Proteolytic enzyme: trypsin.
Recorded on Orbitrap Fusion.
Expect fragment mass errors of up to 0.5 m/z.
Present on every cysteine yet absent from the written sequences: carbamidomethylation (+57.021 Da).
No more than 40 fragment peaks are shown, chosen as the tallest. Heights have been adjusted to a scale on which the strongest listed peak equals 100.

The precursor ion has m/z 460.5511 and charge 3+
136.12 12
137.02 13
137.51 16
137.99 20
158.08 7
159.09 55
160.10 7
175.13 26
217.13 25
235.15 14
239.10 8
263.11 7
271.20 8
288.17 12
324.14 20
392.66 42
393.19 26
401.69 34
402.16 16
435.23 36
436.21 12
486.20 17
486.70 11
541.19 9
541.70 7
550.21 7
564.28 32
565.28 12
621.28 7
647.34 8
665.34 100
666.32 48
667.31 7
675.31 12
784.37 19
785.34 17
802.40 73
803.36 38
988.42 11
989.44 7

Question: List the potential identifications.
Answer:
1. FDEWHTEFLR 99%

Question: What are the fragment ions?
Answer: 665.34 is y5, 802.40 is y6, 159.09 is imm. W, 666.32 is y5 iso1, 392.66 is y6-18^2, 803.36 is y6 iso1, 435.23 is y3, 401.69 is y6^2, 564.28 is y4, 175.13 is y1, 324.14 is y5-18^2 or y7-18^3, 784.37 is y6-18, 486.20 is y7-17^2 or y7-18^2, 235.15 is a2, 288.17 is y2, 565.28 is y4 iso1, 436.21 is y3 iso1, 988.42 is y7, 647.34 is y5-18, 271.20 is y2-17, 158.08 is y1-17, 263.11 is b2, 989.44 is y7 iso1

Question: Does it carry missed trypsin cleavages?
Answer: Zero missed sites.

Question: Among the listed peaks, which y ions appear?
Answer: y1, y2, y3, y4, y5, y6 and y7.

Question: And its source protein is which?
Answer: Uncharacterized protein (Tery_2341, Q112L3), residues 66 to 75.

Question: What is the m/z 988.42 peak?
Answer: The peak at m/z 988.42 belongs to y7, i.e. the last 7 residues (WHTEFLR), charge 1+.